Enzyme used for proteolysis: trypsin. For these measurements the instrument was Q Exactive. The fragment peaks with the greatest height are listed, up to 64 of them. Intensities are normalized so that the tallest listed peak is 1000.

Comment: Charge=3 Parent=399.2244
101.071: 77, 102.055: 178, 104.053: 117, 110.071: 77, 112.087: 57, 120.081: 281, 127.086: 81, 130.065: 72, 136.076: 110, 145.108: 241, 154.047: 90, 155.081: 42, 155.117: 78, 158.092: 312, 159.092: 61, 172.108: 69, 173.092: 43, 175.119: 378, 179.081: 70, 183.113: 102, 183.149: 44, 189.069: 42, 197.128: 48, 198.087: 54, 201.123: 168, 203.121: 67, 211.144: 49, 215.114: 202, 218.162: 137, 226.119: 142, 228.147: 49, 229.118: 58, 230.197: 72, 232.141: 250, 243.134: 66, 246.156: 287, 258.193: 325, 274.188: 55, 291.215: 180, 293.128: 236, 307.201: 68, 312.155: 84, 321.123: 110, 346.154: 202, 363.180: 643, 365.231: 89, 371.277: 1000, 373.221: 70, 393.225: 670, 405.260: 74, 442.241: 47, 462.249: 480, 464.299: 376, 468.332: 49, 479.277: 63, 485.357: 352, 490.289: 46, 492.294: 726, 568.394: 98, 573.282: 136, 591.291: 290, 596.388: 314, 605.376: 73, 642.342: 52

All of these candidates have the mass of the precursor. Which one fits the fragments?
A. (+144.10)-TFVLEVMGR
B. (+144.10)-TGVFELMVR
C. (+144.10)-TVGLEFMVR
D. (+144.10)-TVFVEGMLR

The answer is A. Matching the b and y ions to the spectrum gives 9 for A, 4 for B, 4 for C and 3 for D.

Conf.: 99%
Labelled peaks: 102.06 imm(E), 104.05 imm(M), 112.09 imm(R-NH3), 120.08 imm(F), 145.11 whole tag, 158.09 y1-NH3+, 175.12 y1+, 189.07 internal-MG, 201.12 internal-EV-CO, 215.11 y2-NH3+, 218.16 a1+, 229.12 internal-EV, 232.14 y2+, 243.13 internal-LE, 246.16 b1+, 346.15 y3-NH3+, 363.18 y3+, 365.23 a2+, 393.23 b2+, 462.25 y4+, 464.30 a3+, 492.29 b3+, 573.28 y5-H2O+, 591.29 y5+, 605.38 b4+